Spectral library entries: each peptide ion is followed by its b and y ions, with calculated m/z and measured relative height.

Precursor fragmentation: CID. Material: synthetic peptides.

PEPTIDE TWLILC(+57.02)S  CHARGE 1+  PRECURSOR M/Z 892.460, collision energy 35
266.081[3] [y2]  288.134[8] [b2]  379.165[5] [y3]  401.218[26] [b3]  492.249[8] [y4]  514.302[57] [b4]  605.333[12] [y5]  627.386[64] [b5]
787.417[100] [b6]

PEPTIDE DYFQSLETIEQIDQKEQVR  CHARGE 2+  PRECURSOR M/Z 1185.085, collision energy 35
402.246[14] [y3]  426.166[5] [b3]  531.289[22] [y4]  554.225[5] [b4]  572.309[3] [y9 2+]  636.831[3] [y10 2+]  641.257[13] [b5]  659.383[23] [y5]
743.897[13] [y12 2+]  754.341[12] [b6]  787.442[92] [y6]  808.418[5] [y13 2+]  864.960[5] [y14 2+]  883.383[11] [b7]  902.469[71] [y7]  908.476[24] [y15 2+]
919.944[1] [b15 2+]  972.505[21] [y16 2+]  984.431[11] [b8]  1015.553[41] [y8]  1046.039[11] [y17 2+]  1048.495[3] [b17 2+]  1097.515[8] [b9]  1127.571[94] [y18 2+]
1143.612[78] [y9]  1226.558[7] [b10]  1272.654[100] [y10]  1354.616[6] [b11]  1385.738[39] [y11]  1467.700[14] [b12]  1486.786[65] [y12]  1582.727[5] [b13]
1615.829[44] [y13]  1710.786[4] [b14]  1728.913[12] [y14]  1815.945[12] [y15]  1838.881[1] [b15]  1944.003[1] [y16]  1967.923[7] [b16]

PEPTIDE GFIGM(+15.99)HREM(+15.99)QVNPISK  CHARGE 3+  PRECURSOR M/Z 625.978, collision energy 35
205.097[6] [b2]  234.145[11] [y2]  408.203[6] [b7 2+]  444.282[9] [y4]  472.724[6] [b8 2+]  531.268[3] [y9 2+]  546.242[9] [b9 2+]  558.325[69] [y5]
609.319[31] [y10 2+]  610.271[17] [b10 2+]  657.393[6] [y6]  659.297[11] [b6]  677.848[26] [y11 2+]  716.827[54] [b12 2+]  751.366[14] [y12 2+]  765.353[14] [b13 2+]
779.877[100] [y13 2+]  785.452[6] [y7]  815.398[3] [b7]  821.895[40] [b14 2+]  836.419[40] [y14 2+]  865.411[14] [b15 2+]

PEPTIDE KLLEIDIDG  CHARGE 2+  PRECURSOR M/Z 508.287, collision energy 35
191.066[25] [y2]  242.186[4] [b2]  304.150[4] [y3]  355.270[15] [b3]  356.716[3] [b6 2+]  413.258[10] [b7 2+]  419.177[47] [y4]  470.771[100] [b8 2+]
484.313[28] [b4]  532.261[15] [y5]  597.397[83] [b5]  661.304[8] [y6]  712.424[20] [b6]  774.388[4] [y7]  825.508[60] [b7]  887.472[2] [y8]
940.535[4] [b8]

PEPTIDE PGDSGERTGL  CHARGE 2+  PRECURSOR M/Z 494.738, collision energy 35
155.081[17] [b2]  189.123[6] [y2]  270.108[68] [b3]  290.171[6] [y3]  350.156[13] [b7 2+]  357.140[32] [b4]  400.680[15] [b8 2+]  414.162[9] [b5]
417.701[6] [y8 2+]  429.191[53] [b9 2+]  446.272[43] [y4]  543.205[15] [b6]  575.315[28] [y5]  632.336[83] [y6]  699.306[15] [b7]  719.368[98] [y7]
800.353[4] [b8]  834.395[79] [y8]  857.375[4] [b9]  891.417[100] [y9]